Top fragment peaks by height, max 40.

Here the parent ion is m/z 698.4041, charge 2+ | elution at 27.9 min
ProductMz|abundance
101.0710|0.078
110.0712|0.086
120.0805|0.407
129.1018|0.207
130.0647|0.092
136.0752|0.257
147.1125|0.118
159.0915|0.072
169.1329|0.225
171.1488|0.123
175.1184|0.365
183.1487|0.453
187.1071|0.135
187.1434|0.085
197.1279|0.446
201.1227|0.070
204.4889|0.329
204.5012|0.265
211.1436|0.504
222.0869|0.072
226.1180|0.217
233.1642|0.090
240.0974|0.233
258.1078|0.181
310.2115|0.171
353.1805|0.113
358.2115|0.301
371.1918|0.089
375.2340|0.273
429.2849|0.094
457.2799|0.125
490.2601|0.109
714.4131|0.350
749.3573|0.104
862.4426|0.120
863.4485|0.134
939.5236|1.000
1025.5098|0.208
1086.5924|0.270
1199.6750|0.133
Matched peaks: 101.0710 = imm Q, 120.0805 = imm F, 169.1329 = a2, 175.1184 = y1, 183.1487 = internal PI-CO, 197.1279 = b2, 211.1436 = internal PI, 226.1180 = internal PQ, 310.2115 = b3, 358.2115 = internal PIF, 429.2849 = a4, 457.2799 = b4, 714.4131 = y6, 939.5236 = y8, 1086.5924 = y9, 1199.6750 = y10
Proposed peptide: VPIFPQPLITDR
Conf.: very likely, 90%
Modified residues: none
Formula: C66H106N16O17
Precursor mass error: +1.0 ppm
Bonds covered: 5 of 11
Source protein: Fas-activated serine/threonine kinase (Fastk, Q9JIX9)
Residues: 345-356
Organism: Mus musculus
Measured neutral mass: 1394.794 Da
Stretches of unproven order: V1-P2, P5-Q6, P7-D11

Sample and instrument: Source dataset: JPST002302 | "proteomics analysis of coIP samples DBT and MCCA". The sample was prepared from Mus musculus. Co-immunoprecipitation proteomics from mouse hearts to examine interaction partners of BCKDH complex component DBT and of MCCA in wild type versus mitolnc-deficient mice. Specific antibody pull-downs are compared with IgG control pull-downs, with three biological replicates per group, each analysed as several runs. Recorded for this sample: genotype: wild type; treatment: IgG control pull-down. Protease for the digest: trypsin. Setup: Q Exactive, HCD.